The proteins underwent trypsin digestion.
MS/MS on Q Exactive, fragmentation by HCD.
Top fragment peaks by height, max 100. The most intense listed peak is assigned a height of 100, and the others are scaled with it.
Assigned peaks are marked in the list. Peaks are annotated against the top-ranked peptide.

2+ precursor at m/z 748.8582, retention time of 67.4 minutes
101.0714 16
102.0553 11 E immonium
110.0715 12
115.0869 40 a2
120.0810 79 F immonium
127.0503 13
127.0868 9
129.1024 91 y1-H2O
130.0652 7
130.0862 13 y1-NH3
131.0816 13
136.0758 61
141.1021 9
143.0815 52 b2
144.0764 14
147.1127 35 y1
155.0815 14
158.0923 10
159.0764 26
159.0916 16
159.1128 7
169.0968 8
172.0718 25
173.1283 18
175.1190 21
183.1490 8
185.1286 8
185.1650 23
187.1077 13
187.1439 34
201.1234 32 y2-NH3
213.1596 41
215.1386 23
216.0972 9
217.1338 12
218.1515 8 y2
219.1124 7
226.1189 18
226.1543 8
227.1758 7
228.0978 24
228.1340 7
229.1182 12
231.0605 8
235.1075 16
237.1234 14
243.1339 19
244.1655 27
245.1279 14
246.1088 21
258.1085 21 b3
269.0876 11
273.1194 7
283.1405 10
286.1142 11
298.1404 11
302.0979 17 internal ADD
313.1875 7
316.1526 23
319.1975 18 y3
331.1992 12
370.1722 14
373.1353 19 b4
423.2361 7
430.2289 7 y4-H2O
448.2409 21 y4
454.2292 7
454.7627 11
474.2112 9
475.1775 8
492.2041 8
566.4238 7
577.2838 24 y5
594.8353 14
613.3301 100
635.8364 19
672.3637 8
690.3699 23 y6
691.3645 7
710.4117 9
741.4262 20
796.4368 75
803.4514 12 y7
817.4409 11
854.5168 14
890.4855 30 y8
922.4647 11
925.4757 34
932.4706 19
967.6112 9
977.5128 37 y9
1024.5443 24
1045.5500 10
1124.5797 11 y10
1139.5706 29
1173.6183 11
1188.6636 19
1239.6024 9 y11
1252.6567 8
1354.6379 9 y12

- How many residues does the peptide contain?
  Residues: 14.

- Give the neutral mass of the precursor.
  Take the m/z, subtract 1.00728, multiply what remains by 2, and you get 1495.702 Da.

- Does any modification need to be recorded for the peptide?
  No.

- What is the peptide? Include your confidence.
  AADDFSSLLEETAK [99%]

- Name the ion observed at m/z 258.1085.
  The signal at m/z 258.1085 corresponds to b3, namely the first 3 residues (AAD), charge 1+.

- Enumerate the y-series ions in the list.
  y1, y2, y3, y4, y5, y6, y7, y8, y9, y10, y11 and y12.